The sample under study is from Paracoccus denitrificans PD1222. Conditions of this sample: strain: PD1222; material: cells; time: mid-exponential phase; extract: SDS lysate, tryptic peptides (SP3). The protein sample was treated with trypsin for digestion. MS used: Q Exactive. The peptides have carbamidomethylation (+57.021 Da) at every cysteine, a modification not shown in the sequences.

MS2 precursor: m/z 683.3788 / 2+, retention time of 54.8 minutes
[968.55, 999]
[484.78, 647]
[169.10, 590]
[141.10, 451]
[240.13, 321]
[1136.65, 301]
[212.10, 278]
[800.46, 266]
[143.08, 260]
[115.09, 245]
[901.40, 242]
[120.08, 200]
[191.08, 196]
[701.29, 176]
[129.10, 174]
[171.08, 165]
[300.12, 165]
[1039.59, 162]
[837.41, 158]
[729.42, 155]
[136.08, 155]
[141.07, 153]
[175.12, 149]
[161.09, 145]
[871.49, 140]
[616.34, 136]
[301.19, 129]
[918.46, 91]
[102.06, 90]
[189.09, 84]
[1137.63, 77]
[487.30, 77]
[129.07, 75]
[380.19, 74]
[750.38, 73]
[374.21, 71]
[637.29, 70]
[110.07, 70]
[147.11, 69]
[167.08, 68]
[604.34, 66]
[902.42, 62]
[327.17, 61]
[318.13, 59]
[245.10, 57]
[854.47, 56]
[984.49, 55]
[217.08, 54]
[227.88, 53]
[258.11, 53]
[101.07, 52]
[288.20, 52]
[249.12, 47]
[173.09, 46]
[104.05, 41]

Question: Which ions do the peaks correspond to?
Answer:
101.07,internal-GA-CO
102.06,imm. E
115.09,internal-AA-CO
129.07,internal-GA
141.07,b2-H2O
141.10,internal-AP-CO
143.08,internal-AA
169.10,internal-AP
173.09,internal-TA
175.12,y1
212.10,b3-H2O
240.13,internal-APA
327.17,b4
374.21,y4
380.19,b5-H2O
484.78,y10^2
487.30,y5
604.34,y13^2
616.34,y6
729.42,y7
800.46,y8
854.47,y9-NH3
871.49,y9
968.55,y10
1039.59,y11
1136.65,y12

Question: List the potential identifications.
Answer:
  GTAPAPAALEIGAAR, 0.99

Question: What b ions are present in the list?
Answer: b4.

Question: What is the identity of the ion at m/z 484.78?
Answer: m/z 484.78 is y10^2: the last 10 residues (PAALEIGAAR), charge 2+.